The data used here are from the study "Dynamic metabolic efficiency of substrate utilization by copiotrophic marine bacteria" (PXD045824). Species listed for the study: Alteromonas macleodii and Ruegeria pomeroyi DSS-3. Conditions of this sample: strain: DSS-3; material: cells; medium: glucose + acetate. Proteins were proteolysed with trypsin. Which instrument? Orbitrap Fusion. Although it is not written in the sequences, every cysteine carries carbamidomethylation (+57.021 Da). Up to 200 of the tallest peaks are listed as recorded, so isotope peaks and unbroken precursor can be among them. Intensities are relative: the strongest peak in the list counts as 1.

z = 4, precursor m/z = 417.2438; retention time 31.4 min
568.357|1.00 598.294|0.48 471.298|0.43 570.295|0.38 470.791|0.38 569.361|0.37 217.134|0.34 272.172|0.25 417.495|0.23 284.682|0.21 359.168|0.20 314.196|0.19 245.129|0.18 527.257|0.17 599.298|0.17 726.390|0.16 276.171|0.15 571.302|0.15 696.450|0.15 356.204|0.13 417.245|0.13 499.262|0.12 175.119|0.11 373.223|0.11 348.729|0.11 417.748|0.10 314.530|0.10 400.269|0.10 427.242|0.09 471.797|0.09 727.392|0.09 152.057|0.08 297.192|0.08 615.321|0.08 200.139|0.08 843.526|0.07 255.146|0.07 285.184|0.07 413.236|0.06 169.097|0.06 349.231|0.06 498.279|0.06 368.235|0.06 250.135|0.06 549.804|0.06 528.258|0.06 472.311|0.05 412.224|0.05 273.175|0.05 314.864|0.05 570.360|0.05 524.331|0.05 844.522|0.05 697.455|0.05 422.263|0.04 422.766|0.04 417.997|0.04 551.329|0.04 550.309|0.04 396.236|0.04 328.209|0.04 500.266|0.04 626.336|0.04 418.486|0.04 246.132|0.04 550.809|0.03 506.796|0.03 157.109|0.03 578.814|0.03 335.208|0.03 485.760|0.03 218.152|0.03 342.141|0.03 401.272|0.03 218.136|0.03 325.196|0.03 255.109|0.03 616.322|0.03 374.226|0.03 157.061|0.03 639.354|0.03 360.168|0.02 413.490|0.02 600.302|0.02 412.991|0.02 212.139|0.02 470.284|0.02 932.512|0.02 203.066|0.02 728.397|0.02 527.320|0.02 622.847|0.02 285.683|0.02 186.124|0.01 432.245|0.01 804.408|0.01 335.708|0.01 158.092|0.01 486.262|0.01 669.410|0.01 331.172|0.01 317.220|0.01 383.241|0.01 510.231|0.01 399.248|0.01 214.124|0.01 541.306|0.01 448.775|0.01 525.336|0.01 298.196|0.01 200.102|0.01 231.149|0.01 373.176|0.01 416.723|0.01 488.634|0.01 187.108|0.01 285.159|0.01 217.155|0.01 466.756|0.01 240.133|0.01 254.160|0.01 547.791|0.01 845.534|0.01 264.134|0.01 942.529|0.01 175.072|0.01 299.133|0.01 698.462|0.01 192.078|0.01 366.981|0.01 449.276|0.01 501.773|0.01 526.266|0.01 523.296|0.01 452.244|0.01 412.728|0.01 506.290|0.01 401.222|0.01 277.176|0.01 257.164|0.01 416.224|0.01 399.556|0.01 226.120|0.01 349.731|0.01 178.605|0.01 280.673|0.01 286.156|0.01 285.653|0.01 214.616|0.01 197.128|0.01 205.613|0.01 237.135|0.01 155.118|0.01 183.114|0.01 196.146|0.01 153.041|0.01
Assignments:
157.11 → y1-H2O
158.09 → y1-NH3
169.10 → internal PA
175.07 → a2
175.12 → y1
200.14 → internal AK
203.07 → b2
217.13 → internal PF-CO
218.14 → internal PF-CO iso1
240.13 → internal PAA
245.13 → internal PF
246.13 → internal PF iso1
254.16 → y2-H2O
255.15 → y2-NH3
264.13 → b5(2+)
272.17 → y2
273.18 → y2 iso1
276.17 → y5-NH3(2+)
284.68 → y5(2+)
285.18 → y5(2+) iso1
285.68 → y5(2+) iso2
297.19 → internal AKP
298.20 → internal AKP iso1
314.20 → y8(3+)
314.53 → y8(3+) iso1
314.86 → y8(3+) iso2
325.20 → internal RPA
331.17 → a3
342.14 → b3-NH3
348.73 → y6(2+)
349.23 → y6(2+) iso1
349.73 → y6(2+) iso2
359.17 → b3
360.17 → b3 iso1
373.22 → internal KPF
374.23 → internal KPF iso1
383.24 → y3-NH3
396.24 → internal RPAA
400.27 → y3
401.27 → y3 iso1
412.22 → b8(2+)
412.73 → b8(2+) iso1
412.99 → precursor-NH3(4+)
417.25 → precursor(4+)
417.50 → precursor(4+) iso1
417.75 → precursor(4+) iso2
418.00 → precursor(4+) iso3
422.26 → y7(2+)
422.77 → y7(2+) iso1
470.79 → y8(2+)
485.76 → b9(2+)
486.26 → b9(2+) iso1
488.63 → y13(3+)
499.26 → a5
500.27 → a5 iso1
510.23 → b5-NH3
527.26 → b5
528.26 → b5 iso1
549.80 → b10(2+)
550.31 → b10(2+) iso1
550.81 → b10(2+) iso2
551.33 → y5-NH3
568.36 → y5
569.36 → y5 iso1
570.36 → y5 iso2
598.29 → b6
599.30 → b6 iso1
600.30 → b6 iso2
669.41 → internal PFKPAK
696.45 → y6
697.46 → y6 iso1
698.46 → y6 iso2
726.39 → b7
727.39 → b7 iso1
728.40 → b7 iso2
843.53 → y7
844.52 → y7 iso1
Assignment: SDRPAAKPFKPAKPR, 99%
PTMs: none; Molecular formula: C75H124N24O19; Calculated mass: 1664.9475 Da; Mass error: -0.8 ppm; Matched intensity: 73%; Bonds covered: 11 of 14; Species: Ruegeria pomeroyi; Observed mass: 1664.946 Da